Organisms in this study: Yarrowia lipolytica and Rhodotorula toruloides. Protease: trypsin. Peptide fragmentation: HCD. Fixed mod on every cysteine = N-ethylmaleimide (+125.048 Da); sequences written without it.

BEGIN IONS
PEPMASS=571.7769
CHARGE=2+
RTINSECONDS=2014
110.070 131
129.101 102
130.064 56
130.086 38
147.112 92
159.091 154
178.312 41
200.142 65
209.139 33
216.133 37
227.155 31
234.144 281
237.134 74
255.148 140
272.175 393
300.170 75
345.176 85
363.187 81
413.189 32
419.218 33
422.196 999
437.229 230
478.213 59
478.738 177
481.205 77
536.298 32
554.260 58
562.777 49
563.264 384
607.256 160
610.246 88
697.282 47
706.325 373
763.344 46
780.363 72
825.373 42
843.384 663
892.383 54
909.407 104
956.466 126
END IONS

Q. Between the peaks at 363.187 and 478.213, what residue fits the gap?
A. gap=115.026; residue=aspartate (D); residue mass=115.027

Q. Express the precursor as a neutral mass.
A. It is 1141.539 Da, since (m/z − 1.00728) × 2 gives that value.

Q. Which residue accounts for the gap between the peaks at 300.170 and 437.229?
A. Delta = 137.059; match: histidine (H) (residue mass 137.059).

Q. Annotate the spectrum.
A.
147.112	y1
234.144	y2
363.187	y3
478.213	y4
607.256	y5
706.325	y6
843.384	y7
422.196	y7++
956.466	y8
478.738	y8++
300.170	b2
437.229	b3
536.298	b4
780.363	b6
909.407	b7
129.101	y1-H2O
130.086	y1-NH3
216.133	y2-H2O
345.176	y3-H2O
825.373	y7-H2O
413.189	y7-H2O++
419.218	b3-H2O
272.175	a2
563.264	prec-NH3++
209.139	internal HV-CO
237.134	internal HV
481.205	internal HVED
110.070	immonium H
159.091	immonium W

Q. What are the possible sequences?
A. WLHVEDESK
Reliability: 99%

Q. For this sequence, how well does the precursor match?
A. Theoretical m/z = 571.7775, thus error = -1.0 ppm.

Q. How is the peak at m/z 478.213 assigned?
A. The signal at m/z 478.213 corresponds to y4, namely the last 4 residues (DESK), charge 1+.

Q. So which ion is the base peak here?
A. The peak at m/z 422.196 comes from y7++, that is, the last 7 residues (HVEDESK), charge 2+.